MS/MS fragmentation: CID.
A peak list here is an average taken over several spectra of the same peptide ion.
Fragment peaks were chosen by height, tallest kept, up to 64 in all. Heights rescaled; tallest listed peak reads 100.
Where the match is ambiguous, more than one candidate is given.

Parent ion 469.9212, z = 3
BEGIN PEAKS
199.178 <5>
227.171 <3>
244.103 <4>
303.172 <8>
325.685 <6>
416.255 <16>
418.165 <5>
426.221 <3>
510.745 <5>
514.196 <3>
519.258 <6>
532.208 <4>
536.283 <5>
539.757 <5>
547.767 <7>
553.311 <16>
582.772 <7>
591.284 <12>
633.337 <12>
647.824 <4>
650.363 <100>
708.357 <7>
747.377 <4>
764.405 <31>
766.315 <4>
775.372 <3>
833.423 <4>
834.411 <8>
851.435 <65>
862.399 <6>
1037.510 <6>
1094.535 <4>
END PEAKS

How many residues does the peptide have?
Its length is 12 residues.

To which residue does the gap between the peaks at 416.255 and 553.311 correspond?
A residue mass of 137.059, that of histidine (H), matches the observed gap of 137.056.

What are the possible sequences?
LLSGWSNPHLQR (very strong)

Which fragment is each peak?
303.172 y2 +QR, 416.255 y3 +L, 553.311 y4 +H, 650.363 y5 +P, 325.685 y5(2+), 764.405 y6 +N, 851.435 y7 +S, 426.221 y7(2+), 1037.510 y8 +W, 519.258 y8(2+), 1094.535 y9 +G, 547.767 y9(2+), 591.284 y10(2+) +S, 647.824 y11(2+) +L, 227.171 b2 +LL, 536.283 y4-NH3, 633.337 y5-NH3, 747.377 y6-NH3, 833.423 y7-H2O, 834.411 y7-NH3, 510.745 y8-NH3(2+), 582.772 y10-NH3(2+), 199.178 a2, 244.103 int GW, 418.165 int SGWS

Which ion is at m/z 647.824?
The m/z 647.824 peak is y11(2+), meaning the last 11 residues (LSGWSNPHLQR), charge 2+.